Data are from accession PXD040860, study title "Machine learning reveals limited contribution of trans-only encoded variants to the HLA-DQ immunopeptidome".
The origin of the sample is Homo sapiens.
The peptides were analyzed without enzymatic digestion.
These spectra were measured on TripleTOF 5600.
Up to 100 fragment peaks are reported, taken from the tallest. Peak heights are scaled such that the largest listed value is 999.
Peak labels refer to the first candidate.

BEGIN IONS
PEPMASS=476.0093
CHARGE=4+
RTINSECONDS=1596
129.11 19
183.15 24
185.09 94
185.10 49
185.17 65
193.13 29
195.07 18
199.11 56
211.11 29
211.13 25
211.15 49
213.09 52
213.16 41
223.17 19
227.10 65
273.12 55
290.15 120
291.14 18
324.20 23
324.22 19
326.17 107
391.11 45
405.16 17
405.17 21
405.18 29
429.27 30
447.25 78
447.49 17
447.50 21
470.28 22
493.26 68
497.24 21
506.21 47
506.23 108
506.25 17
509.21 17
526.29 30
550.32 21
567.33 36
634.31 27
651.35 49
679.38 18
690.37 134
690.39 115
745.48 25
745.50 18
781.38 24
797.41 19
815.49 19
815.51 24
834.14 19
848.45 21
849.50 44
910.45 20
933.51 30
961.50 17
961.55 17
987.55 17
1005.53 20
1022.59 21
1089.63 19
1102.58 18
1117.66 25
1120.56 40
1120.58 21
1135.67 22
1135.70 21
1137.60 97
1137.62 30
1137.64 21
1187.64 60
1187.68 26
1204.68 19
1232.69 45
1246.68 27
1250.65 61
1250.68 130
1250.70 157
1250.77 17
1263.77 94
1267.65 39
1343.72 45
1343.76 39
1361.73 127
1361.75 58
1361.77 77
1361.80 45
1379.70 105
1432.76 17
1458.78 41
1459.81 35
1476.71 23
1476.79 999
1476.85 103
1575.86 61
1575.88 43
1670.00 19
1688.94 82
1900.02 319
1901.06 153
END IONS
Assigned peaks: {"y2 +RD": 290.15, "y3 +D": 405.17, "y4 +T": 506.21, "y5 +K": 634.31, "y7 +IY": 910.45, "y9 +AR": 1137.60, "y10 +I": 1250.68, "y11²⁺ +E": 690.37, "y12 +P": 1476.79, "y13 +V": 1575.86, "y14 +L": 1688.94, "y15⁴⁺ +P": 447.25, "b2 +DP": 213.09, "b3 +L": 326.17, "y2-NH3": 273.12, "y9-NH3": 1120.58, "y10-H2O": 1232.69, "y11-H2O": 1361.73, "y12-H2O": 1458.78, "b2-H2O": 195.07, "a2": 185.09, "PL internal": 211.15, "LV internal": 213.16, "y15⁴⁺ M+1": 447.50}
Top hit: DPLVPEIARIYKTDRD [confident]
Formula: C84H137N23O27 | Calculated monoisotopic mass: 1900.0054 Da | Cleavages seen: 12 of 15 | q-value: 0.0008 | Species: Homo sapiens | Stretches of unproven order: A8-R9, I10-Y11, R15-D16